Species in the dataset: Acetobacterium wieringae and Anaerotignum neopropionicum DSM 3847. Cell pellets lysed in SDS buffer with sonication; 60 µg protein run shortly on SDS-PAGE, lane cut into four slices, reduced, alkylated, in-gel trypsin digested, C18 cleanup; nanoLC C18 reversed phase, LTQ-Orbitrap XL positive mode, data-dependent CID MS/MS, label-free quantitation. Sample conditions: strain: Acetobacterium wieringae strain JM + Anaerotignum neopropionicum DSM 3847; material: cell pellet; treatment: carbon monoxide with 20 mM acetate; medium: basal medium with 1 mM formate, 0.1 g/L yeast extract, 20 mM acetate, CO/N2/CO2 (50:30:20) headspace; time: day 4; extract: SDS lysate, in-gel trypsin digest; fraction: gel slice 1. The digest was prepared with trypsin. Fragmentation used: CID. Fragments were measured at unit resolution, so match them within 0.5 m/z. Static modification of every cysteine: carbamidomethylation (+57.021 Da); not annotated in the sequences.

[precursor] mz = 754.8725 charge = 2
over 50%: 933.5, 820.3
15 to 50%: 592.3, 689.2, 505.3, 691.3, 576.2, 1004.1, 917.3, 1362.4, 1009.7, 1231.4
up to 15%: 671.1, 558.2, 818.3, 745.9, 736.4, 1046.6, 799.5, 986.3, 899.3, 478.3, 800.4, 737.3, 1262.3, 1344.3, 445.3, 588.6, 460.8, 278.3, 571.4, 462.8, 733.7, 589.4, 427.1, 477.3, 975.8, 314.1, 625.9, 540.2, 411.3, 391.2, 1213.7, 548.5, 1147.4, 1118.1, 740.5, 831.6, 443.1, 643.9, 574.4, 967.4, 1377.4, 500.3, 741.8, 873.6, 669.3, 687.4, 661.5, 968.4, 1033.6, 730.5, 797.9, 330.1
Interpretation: MDDTLIEVSNLMK, very high
Modified residues: none
Calculated monoisotopic mass: 1507.7262 Da
Error: +2.8 ppm
Precursor neutral mass: 1507.730 Da
Peak annotations:
- y2+, 278.3
- y3+, 391.2
- y4+, 505.3
- y5+, 592.3
- y6+, 691.3
- y7+, 820.3
- y8+, 933.5
- y9+, 1046.6
- y10+, 1147.4
- b5+, 576.2
- b6+, 689.2
- b7+, 818.3
- b8+, 917.3
- b9+, 1004.1
- b11+, 1231.4
- b12+, 1362.4
- b4-H2O+, 445.3
- b5-H2O+, 558.2
- b6-H2O+, 671.1
- b8-H2O+, 899.3
- b9-H2O+, 986.3
- precursor-H2O++, 745.9